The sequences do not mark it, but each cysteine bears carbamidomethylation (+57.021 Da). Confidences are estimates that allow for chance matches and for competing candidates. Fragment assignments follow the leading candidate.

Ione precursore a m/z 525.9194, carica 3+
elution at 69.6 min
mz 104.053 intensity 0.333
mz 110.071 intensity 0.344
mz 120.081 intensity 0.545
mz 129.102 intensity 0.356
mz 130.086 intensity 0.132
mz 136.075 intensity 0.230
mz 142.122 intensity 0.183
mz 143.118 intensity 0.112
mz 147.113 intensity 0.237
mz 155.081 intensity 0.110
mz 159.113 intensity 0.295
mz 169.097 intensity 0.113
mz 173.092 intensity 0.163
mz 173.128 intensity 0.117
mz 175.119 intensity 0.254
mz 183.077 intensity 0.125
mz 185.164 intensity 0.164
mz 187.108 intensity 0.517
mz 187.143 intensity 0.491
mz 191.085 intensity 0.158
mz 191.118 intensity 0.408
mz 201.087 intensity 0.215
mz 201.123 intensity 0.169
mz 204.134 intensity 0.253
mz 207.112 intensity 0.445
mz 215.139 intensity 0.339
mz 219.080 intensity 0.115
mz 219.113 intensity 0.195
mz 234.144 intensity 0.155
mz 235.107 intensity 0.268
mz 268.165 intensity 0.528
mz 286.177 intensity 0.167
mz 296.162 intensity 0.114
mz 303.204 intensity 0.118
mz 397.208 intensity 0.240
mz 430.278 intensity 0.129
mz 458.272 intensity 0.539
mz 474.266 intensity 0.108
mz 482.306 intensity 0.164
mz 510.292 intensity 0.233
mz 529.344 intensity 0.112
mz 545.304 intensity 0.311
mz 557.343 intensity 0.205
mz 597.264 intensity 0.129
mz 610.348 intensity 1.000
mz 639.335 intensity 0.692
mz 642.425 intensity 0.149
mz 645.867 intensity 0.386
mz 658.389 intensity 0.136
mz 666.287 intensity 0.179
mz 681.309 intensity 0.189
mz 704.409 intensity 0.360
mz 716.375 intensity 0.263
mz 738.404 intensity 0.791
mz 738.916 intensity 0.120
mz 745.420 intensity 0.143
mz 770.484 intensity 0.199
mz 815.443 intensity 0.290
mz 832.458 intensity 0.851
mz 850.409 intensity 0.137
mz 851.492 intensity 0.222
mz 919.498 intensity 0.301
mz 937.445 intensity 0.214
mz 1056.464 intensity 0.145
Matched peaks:
- 147.113: y1 +K
- 204.134: y2 +G
- 303.204: y3 +V
- 1056.464: y9
- 597.264: y10++ +H
- 681.309: y12++ +PA
- 215.139: b2 +IT
- 129.102: y1-H2O
- 130.086: y1-NH3
- 187.108: y2-NH3
- 286.177: y3-NH3
- 187.143: a2
- 110.071: immonium H
- 120.081: immonium F
Top hit: ITPAHDFNDFDVGK, probable, 90%
Modified residues: none
Monoisotopic mass: 1574.7365 Da
Precursor mass error: -0.1 ppm
Cleavages seen: 6 of 13
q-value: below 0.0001
Neutral mass: 1574.736 Da
Likely interfering peptide: MSGAFVPSVR, charge 2, m/z 525.77; its peaks: y1 175.119, b2 219.080, y4 458.272, y5 557.343, y6 704.409, y9 919.498

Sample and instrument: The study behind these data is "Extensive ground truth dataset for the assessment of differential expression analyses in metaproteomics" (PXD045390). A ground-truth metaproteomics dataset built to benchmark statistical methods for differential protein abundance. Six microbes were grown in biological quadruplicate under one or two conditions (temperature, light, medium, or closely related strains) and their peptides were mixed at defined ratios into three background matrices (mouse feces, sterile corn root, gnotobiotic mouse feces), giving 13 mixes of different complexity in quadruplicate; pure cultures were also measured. Digestion of the proteins employed trypsin. Fragment spectra were generated by HCD and measured on Orbitrap Exploris 480.